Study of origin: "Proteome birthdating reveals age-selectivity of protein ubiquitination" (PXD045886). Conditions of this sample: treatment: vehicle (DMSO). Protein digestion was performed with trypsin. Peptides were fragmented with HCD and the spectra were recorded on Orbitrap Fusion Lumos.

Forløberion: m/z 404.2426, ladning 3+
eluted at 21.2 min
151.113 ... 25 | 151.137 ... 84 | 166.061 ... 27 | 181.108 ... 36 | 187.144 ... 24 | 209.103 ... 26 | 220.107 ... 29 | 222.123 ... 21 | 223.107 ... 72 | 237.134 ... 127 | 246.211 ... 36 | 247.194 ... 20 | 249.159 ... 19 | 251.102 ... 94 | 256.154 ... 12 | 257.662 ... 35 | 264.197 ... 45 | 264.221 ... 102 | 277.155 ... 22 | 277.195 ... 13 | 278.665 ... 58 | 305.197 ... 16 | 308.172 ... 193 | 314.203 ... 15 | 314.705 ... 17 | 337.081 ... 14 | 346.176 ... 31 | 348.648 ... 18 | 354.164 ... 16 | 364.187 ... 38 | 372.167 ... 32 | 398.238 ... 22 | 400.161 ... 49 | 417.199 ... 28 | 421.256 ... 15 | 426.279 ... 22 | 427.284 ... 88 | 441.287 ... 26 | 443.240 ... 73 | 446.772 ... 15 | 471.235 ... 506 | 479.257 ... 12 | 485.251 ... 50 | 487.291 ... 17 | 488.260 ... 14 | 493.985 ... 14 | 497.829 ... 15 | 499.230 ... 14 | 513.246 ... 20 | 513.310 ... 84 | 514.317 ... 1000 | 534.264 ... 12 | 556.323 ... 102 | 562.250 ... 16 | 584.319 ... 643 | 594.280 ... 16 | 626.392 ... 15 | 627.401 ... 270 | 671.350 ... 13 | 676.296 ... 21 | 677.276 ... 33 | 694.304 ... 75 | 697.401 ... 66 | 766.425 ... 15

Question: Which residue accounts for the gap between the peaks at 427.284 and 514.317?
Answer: Subtraction gives 87.033, which matches the residue mass of serine (S) (87.032).

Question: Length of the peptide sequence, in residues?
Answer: It has 10 residues.

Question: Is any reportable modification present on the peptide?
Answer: Reportable modification: yes; a SILAC label on K10.

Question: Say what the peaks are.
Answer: 151.14 y1 | 181.11 internal HA-CO | 209.10 internal HA | 223.11 internal SY-CO | 237.13 b2 | 246.21 y2-H2O | 247.19 y2-NH3 | 249.16 internal YI-CO | 251.10 internal SY | 257.66 y4++ | 264.22 y2 | 277.16 internal YI | 305.20 y5-H2O++ | 308.17 b3 | 314.20 y5++ | 346.18 internal ISY-H2O | 364.19 internal ISY | 372.17 internal HAY | 398.24 precursor-H2O+++ | 427.28 y3 | 443.24 a4 | 471.24 b4 | 485.25 internal HAYI | 514.32 y4 | 556.32 y9++ | 584.32 b5 | 627.40 y5 | 697.40 b6 | 766.43 b7-H2O

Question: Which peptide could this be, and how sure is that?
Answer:
1. VHAYIISYLK(+4.03) [high]

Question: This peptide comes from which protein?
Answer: EH domain-containing protein 2 (EHD2, Q9NZN4), residues 306 to 315 (other genes whose proteins hold it: 1).